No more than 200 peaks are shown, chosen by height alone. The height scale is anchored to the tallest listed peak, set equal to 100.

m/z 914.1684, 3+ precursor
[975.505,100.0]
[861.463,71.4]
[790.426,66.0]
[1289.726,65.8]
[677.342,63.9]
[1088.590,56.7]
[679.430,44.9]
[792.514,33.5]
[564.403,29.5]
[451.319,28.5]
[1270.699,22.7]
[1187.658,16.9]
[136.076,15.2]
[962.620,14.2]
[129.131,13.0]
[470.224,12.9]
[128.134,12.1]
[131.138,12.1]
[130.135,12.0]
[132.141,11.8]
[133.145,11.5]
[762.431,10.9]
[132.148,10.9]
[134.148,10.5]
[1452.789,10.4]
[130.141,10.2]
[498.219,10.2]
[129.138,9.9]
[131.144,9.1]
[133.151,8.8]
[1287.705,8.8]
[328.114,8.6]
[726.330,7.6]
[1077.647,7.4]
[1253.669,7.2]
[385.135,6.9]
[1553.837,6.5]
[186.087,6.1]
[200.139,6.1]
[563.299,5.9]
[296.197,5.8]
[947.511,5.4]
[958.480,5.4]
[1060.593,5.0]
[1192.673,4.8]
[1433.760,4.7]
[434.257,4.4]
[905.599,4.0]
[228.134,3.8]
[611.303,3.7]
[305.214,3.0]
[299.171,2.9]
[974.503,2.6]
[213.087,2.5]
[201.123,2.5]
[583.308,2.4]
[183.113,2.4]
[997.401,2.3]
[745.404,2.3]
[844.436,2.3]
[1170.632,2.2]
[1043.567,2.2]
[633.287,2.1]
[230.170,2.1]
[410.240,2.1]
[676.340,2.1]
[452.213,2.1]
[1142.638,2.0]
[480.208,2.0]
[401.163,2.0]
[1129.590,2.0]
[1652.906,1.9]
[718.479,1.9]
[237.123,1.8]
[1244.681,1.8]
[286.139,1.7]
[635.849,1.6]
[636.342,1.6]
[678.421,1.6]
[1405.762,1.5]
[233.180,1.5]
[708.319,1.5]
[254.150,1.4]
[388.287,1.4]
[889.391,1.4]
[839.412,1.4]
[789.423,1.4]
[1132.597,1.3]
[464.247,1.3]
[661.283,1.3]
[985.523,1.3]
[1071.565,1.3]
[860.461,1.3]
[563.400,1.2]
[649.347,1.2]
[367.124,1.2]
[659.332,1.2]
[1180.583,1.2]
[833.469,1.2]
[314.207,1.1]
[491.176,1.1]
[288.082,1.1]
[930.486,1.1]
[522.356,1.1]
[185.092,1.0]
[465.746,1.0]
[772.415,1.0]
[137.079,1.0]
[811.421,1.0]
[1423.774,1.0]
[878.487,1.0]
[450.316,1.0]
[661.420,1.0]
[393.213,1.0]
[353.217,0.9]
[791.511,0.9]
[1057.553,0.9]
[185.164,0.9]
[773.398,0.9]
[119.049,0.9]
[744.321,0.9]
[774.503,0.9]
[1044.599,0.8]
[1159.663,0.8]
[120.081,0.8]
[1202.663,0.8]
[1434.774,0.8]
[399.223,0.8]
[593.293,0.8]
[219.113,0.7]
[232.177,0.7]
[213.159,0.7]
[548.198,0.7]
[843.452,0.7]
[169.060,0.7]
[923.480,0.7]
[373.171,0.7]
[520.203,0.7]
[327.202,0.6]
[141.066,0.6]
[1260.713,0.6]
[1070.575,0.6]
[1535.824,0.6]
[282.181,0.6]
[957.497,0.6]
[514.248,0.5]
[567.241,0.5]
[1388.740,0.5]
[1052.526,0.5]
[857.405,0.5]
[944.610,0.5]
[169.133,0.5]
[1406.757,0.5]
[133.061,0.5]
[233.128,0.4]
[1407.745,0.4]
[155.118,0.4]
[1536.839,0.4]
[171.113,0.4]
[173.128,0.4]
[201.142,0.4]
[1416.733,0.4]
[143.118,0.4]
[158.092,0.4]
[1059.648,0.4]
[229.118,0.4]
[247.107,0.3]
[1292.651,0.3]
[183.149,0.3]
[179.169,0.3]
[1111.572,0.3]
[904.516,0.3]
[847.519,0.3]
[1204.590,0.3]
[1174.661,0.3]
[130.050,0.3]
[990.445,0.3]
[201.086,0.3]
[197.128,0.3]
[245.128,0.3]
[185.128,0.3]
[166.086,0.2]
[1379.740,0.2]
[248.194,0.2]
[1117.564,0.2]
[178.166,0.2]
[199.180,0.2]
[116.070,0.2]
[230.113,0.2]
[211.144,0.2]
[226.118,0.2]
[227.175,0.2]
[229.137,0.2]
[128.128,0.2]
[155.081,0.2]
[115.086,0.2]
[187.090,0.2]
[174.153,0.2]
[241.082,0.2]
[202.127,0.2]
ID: [TMTpro]-EENIANIVTYPDDGLIDLK[TMTpro] [99%]
Precursor error: +0.2 ppm
Precursor neutral mass: 2739.483 Da
Residues whose order the peaks leave open: none
Fragment ions: 451.32 y1, 564.40 y2, 679.43 y3, 792.51 y4, 905.60 y5, 962.62 y6, 1077.65 y7, 1192.67 y8, 1289.73 y9, 1452.79 y10, 1553.84 y11, 1652.91 y12, 434.26 b1, 563.30 b2, 677.34 b3, 790.43 b4, 861.46 b5, 975.51 b6, 1088.59 b7, 1187.66 b8, 661.42 y3-H2O, 774.50 y4-H2O, 944.61 y6-H2O, 1174.66 y8-H2O, 1535.82 y11-H2O, 659.33 b3-H2O, 772.42 b4-H2O, 773.40 b4-NH3, 843.45 b5-H2O, 844.44 b5-NH3, 957.50 b6-H2O, 958.48 b6-NH3, 1070.58 b7-H2O, 1071.57 b7-NH3, 1170.63 b8-NH3, 1270.70 b9-H2O, 1433.76 b10-H2O, 649.35 a3, 762.43 a4, 833.47 a5, 947.51 a6, 1060.59 a7, 1159.66 a8, 143.12 int(GL-CO), 158.09 int(AN-CO), 171.11 int(GL), 173.13 int(VT-CO), 183.11 int(VT-H2O), 185.09 int(PD-CO), 185.13 int(IA), 185.16 int(IV-CO), 186.09 int(AN), 199.18 int(LI-CO), 200.14 int(NI-CO), 201.12 int(VT), 213.09 int(PD), 213.16 int(IV), 227.18 int(LI), 228.13 int(NI), 229.12 int(ID), 286.14 int(DGL), 288.08 int(DDG), 296.20 int(IVT-H2O), 299.17 int(NIA), 314.21 int(IVT), 327.20 int(NIV), 328.11 int(PDD), 385.14 int(PDDG), 399.22 int(DGLI), 401.16 int(DDGL), 491.18 int(YPDD), 498.22 int(PDDGL), 611.30 int(PDDGLI), 136.08 immonium Y, 305.21 whole tag, 128.13 reporter, 128.13 reporter, 129.13 reporter, 129.14 reporter, 130.14 reporter, 130.14 reporter, 131.14 reporter, 131.14 reporter, 132.14 reporter, 132.15 reporter, 133.15 reporter, 133.15 reporter, 134.15 reporter, 137.08 immonium Y iso1, 187.09 int(AN) iso1, 201.14 int(NI-CO) iso1, 202.13 int(VT) iso1, 229.14 int(NI) iso1, 1434.77 b10-H2O iso1, 1536.84 y11-H2O iso1

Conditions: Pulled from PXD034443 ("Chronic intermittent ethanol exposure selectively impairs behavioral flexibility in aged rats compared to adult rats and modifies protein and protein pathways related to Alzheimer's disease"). Source species: Rattus norvegicus. Conditions of this sample: material: hippocampus; time: aged (70 weeks old at start); tmt mix: ethanol gavage and water gavage rats; fraction: 18. Protease used: trypsin. Mass spectrometer: Q Exactive HF.